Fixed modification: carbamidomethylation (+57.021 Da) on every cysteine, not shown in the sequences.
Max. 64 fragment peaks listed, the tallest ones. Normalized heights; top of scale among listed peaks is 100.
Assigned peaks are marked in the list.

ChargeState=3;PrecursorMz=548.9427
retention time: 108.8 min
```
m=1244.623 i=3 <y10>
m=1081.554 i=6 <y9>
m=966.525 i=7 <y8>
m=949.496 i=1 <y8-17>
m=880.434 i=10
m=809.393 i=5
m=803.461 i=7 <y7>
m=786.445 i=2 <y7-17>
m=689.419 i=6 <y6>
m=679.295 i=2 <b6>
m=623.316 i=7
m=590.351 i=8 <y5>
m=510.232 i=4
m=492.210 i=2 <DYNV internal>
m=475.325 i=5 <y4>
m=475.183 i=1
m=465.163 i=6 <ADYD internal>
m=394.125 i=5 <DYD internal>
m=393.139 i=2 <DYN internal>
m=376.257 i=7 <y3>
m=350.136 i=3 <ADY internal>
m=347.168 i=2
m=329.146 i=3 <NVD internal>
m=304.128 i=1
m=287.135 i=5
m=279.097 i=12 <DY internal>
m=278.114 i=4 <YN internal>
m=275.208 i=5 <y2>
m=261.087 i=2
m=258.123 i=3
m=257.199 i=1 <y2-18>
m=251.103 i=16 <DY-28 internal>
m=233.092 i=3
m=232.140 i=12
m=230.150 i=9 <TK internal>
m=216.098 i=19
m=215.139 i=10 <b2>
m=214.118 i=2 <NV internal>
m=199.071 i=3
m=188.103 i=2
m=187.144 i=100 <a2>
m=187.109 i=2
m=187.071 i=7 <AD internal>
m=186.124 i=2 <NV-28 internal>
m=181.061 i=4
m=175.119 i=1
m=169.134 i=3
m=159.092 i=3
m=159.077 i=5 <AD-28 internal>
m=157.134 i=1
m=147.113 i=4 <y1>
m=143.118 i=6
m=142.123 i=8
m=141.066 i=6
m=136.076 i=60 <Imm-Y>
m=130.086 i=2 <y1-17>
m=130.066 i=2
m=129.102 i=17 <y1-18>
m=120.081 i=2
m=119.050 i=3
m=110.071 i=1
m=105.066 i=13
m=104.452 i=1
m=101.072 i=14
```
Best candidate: TIADYDYNVDVTKK (confidence 99%)
Modified residues: none | Cleavages seen: 11 of 13 | Source protein: Fructose-1,6-bisphosphate aldolase (fba, A0ABR4R8W4) | Organism: Bordetella bronchiseptica | Precursor neutral mass: 1643.806 Da | Residues whose order the peaks leave open: T1-I2, A3-D4

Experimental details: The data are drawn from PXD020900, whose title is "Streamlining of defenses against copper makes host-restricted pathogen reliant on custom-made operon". Species sampled: Bordetella bronchiseptica. Sample conditions: material: cells; medium: Stainer-Scholte medium. Digestion was done with trypsin. Source instrument: Q Exactive.